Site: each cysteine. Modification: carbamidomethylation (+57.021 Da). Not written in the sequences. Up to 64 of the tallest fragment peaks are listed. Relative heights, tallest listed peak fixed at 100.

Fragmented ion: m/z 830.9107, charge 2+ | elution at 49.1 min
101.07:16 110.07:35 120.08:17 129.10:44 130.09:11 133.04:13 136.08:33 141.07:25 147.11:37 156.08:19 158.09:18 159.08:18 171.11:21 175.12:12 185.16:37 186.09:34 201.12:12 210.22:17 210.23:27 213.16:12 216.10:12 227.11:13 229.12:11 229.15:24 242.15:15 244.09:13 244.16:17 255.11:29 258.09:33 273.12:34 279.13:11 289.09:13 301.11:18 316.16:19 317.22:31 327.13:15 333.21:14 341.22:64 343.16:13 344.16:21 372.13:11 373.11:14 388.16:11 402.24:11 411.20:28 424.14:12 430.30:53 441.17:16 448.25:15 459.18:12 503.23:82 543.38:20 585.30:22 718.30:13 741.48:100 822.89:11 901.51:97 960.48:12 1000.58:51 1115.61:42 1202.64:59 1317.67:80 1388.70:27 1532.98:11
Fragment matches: 147.11 [y1 +K], 317.22 [y3 +GI], 430.30 [y4 +L], 543.38 [y5 +I], 741.48 [y7 +PT], 901.51 [y8 +C], 1000.58 [y9 +V], 1115.61 [y10 +D], 1202.64 [y11 +S], 1317.67 [y12 +D], 1388.70 [y13 +A], 159.08 [b2 +GT], 273.12 [b3 +N], 344.16 [b4 +A], 459.18 [b5 +D], 129.10 [y1-H2O], 130.09 [y1-NH3], 141.07 [b2-H2O], 255.11 [b3-H2O], 327.13 [b4-NH3], 441.17 [b5-H2O], 316.16 [a4], 158.09 [NA-CO internal], 171.11 [LG internal], 186.09 [NA internal], 216.10 [TN internal], 258.09 [CP internal], 301.11 [NAD internal], 133.04 [Imm-C(cam)]
Shortlist:
1. GTNADSDVCPTILGIK (very strong, 99%)
Formula: C69H117N19O26S; Calculated monoisotopic mass: 1659.8138 Da; Explained intensity: 59%; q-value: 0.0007; Source protein: Delta-aminolevulinic acid dehydratase (LOC116296922, A0A6P8HWX5); Order not shown by the fragments: G1-T2, P10-T11, G14-I15

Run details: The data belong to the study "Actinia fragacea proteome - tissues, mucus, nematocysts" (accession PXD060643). This sample is of Actinia fragacea origin. Experimental condition: extract: SDT buffer protein extract, trypsin digest. Proteolytic enzyme: trypsin. Mass spectrometer Q Exactive HF, fragmentation HCD.